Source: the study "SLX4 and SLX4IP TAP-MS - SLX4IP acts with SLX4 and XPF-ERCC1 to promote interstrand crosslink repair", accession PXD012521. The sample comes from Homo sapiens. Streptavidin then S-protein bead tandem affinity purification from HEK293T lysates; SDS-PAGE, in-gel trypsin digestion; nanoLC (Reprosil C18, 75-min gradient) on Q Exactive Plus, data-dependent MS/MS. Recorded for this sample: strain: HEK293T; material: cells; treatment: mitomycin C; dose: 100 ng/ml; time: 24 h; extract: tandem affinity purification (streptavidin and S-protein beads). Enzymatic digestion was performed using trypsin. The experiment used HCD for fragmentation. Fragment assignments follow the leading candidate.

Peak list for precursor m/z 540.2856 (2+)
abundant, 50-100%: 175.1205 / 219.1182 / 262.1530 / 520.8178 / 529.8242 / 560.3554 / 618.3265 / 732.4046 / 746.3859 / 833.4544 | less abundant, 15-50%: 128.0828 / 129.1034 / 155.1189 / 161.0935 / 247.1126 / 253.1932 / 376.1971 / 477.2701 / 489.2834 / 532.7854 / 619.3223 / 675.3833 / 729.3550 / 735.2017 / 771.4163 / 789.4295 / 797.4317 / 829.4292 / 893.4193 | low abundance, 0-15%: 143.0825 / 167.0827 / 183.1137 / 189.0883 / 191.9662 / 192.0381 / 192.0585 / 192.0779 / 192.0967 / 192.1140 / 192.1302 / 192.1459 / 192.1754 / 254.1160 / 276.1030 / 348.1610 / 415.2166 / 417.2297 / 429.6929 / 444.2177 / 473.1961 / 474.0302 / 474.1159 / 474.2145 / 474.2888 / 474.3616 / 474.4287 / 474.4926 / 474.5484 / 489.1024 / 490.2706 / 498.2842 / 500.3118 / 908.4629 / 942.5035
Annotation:
175.1205 y1 +R
560.3554 y5
675.3833 y6 +N(+0.98)
732.4046 y7 +G
833.4544 y8 +T
417.2297 y8^2
247.1126 b2 +M(+15.99)V
348.1610 b3 +T
183.1137 b2-64
444.2177 b9-18^2
219.1182 a2
Assignment: M(+15.99)VTGN(+0.98)GSLKR
Match confidence: very high, 99%
Formula: C43H78N14O16S; Calculated mass: 1078.5441 Da; Mass error: +11.6 ppm; Matched intensity: 29%; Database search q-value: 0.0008; Source protein: DNA mismatch repair protein Msh6 (MSH6, P52701); Position in protein: 303-312; Taxon: Homo sapiens; Precursor neutral mass: 1078.557 Da; Order not shown by the fragments: M1-V2, G6-K9